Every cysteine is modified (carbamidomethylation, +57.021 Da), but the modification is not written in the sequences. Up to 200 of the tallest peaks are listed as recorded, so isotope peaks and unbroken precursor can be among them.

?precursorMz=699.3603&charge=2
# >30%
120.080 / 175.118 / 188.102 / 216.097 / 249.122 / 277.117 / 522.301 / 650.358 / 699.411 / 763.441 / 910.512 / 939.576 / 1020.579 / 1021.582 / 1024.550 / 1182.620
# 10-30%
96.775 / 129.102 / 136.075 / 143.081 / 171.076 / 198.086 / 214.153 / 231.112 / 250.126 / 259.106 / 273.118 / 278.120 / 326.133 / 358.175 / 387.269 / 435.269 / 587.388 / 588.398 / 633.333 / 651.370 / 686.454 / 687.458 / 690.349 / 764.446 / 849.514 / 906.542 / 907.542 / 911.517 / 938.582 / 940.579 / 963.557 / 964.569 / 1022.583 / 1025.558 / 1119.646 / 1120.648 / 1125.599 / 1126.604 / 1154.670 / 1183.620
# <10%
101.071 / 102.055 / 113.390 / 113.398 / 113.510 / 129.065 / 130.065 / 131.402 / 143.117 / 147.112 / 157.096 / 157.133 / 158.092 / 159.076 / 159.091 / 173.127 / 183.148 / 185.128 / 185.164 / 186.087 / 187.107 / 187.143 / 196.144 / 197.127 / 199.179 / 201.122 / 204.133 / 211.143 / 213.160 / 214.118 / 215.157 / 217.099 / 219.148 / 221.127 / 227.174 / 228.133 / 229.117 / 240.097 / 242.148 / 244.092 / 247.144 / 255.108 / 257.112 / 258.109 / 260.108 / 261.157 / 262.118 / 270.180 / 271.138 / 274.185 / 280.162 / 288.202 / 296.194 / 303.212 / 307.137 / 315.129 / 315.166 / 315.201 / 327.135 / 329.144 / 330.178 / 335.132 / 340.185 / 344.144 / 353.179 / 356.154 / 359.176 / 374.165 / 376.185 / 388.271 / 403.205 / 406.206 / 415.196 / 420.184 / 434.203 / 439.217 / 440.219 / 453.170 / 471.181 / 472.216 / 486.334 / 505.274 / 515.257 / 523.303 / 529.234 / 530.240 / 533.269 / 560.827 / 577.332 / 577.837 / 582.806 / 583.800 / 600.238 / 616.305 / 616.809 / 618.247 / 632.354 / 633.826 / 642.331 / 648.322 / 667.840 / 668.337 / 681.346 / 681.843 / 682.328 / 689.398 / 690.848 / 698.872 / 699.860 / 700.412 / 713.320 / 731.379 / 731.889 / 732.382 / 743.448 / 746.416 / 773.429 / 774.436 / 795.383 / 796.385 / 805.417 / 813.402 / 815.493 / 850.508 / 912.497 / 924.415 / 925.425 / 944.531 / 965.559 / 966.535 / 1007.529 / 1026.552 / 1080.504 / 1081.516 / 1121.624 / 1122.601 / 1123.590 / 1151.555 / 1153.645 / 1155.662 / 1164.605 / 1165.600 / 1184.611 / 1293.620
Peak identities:
175.12  y1
288.20  y2
435.27  y3
522.30  y4
650.36  y5
763.44  y6
910.51  y7
1024.55  y8
1125.60  y9
1182.62  y10
642.33  y11²⁺
216.10  b2
273.12  b3
374.17  b4
158.09  y1-NH3
505.27  y4-NH3
632.35  y5-H2O
633.33  y5-NH3
746.42  y6-NH3
1007.53  y8-NH3
1164.61  y10-H2O
1165.60  y10-NH3
582.81  y10-H2O²⁺
633.83  y11-NH3²⁺
198.09  b2-H2O
255.11  b3-H2O
356.15  b4-H2O
471.18  b5-NH3
618.25  b6-NH3
188.10  a2
690.35  p-H2O²⁺
420.18  internal GTNF
101.07  imm(Q)
120.08  imm(F)
217.10  b2 iso1
523.30  y4 iso1
690.85  p-H2O²⁺ iso1
764.45  y6 iso1
911.52  y7 iso1
1025.56  y8 iso1
1126.60  y9 iso1
1183.62  y10 iso1
Candidates:
#1 NTGTNFLQSFLR | very high
Calculated monoisotopic mass: 1396.7099 Da; Precursor mass error: -2.8 ppm; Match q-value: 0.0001; Residues the ladder does not order: none
Apparently also in the isolation window: EFVGGGYVTVLVR, charge 2, m/z 698.38; its peaks: y2 274.19, b2 277.12, b3 376.19, y3 387.27, y4 486.33, y5 587.39, y6 686.45, y7 849.51, y8 906.54, y9 963.56, y10 1020.58, y11 1119.65

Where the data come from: Experimental condition: organism: Synechococcus; treatment: cyanophage infection. The digesting enzyme was trypsin. Instrument: Q Exactive; fragmentation: HCD.